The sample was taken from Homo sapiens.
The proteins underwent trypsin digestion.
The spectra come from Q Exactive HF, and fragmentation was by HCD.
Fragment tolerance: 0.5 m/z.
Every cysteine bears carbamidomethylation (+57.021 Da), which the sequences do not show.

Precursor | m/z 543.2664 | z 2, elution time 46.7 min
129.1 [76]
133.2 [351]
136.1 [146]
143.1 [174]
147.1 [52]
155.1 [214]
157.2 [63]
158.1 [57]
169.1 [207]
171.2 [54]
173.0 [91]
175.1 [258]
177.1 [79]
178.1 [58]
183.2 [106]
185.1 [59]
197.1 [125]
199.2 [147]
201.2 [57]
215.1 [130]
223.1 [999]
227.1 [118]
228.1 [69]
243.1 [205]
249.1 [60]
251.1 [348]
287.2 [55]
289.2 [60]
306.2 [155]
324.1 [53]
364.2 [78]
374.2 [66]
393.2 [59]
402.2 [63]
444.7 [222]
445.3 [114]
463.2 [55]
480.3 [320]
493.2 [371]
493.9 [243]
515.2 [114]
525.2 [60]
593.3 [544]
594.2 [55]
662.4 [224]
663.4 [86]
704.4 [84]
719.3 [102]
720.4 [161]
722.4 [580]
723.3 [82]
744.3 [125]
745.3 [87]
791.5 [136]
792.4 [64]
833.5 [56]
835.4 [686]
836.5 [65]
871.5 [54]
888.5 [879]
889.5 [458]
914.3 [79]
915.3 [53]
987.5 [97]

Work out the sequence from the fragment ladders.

The precursor at m/z 543.2664 with charge 2+ has a neutral mass of 1084.518 Da.

With water plus a proton (19.018) as the starting point, the y ladder from the C-terminus reads:
y1 175.1: +156.1 = R
y2 306.2: +131.1 = M
y3 393.2: +87.0 = S
y4 480.3: +87.1 = S
y5 593.3: +113.0 = L/I
y6 722.4: +129.1 = E
y7 835.4: +113.0 = L/I
Subtracting the last y ion from MH+: 250.1 = perhaps H + L/I, or S + Y (order unknown)

With a proton (1.007) as the starting point, the b ladder from the N-terminus reads:
b2 251.1: +250.1 = perhaps H + L/I, or S + Y (order unknown)
b3 364.2: +113.1 = L/I
b4 493.2: +129.0 = E

The steps fix [gap 250.1]LELSSMR, where a mass stands for residues that they leave open. Each L may be isoleucine.

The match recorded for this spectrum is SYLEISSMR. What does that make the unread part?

- SY: calculated 250.095, observed 250.1
Calculated mass 1084.522 Da; observed 1084.518 Da.

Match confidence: 0.99
Fragment annotation:
175.1: y1
306.2: y2
393.2: y3
480.3: y4
593.3: y5
722.4: y6
835.4: y7
251.1: b2
364.2: b3
493.2: b4
157.2: y1-H2O
289.2: y2-NH3
463.2: y4-NH3
704.4: y6-H2O
223.1: a2
136.1: imm. Y
594.2: y5 isotope
723.3: y6 isotope
836.5: y7 isotope